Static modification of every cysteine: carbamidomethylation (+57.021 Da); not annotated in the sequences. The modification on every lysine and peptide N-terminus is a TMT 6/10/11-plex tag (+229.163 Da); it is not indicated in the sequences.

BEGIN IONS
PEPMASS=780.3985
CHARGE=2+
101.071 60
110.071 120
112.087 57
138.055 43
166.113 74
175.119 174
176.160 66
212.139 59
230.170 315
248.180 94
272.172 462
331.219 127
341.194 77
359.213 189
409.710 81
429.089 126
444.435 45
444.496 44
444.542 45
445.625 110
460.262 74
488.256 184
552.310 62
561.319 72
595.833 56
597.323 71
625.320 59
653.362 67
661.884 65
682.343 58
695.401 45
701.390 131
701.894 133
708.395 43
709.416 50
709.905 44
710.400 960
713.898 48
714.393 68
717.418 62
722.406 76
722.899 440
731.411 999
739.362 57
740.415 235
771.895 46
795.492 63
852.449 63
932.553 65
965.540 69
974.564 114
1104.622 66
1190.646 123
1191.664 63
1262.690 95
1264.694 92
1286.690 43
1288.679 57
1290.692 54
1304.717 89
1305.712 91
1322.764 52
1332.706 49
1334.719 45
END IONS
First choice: EEHGGLIRS[Phospho]PR (99%)
PTMs: phosphorylation on S9
Molecular formula: C60[13C]4H108N20[15N]O22P
Theoretical neutral mass: 1558.7820 Da
Error: +0.3 ppm
Share of listed intensity explained: 47%
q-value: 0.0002
From protein: Splicing factor U2AF subunit (U2af2, F2Z3T9)
Position in protein: 71-81
Taxon: Rattus norvegicus
Precursor neutral mass: 1558.782 Da
Residues the ladder does not order: none
Interpreted peaks: 110.071 = immonium H, 112.087 = immonium R-NH3, 175.119 = y(1), 230.170 = tag ion, 272.172 = y(2), 331.219 = a(1), 341.194 = y(3)-H3PO4, 359.213 = b(1), 460.262 = a(2), 488.256 = b(2), 552.310 = b(8)-H2O++, 561.319 = b(8)++, 595.833 = b(9)-H3PO4++, 597.323 = a(3), 625.320 = b(3), 682.343 = b(4), 731.411 = parent-H3PO4++, 739.362 = b(5), 771.895 = parent-NH3++, 852.449 = b(6), 965.540 = b(7), 974.564 = y(9)-H3PO4, 1104.622 = b(8)-NH3, 1190.646 = b(9)-H3PO4

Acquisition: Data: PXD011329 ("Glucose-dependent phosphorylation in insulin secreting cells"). Source species: Rattus norvegicus. Proteolysis: trypsin. MS used: LTQ Orbitrap Elite.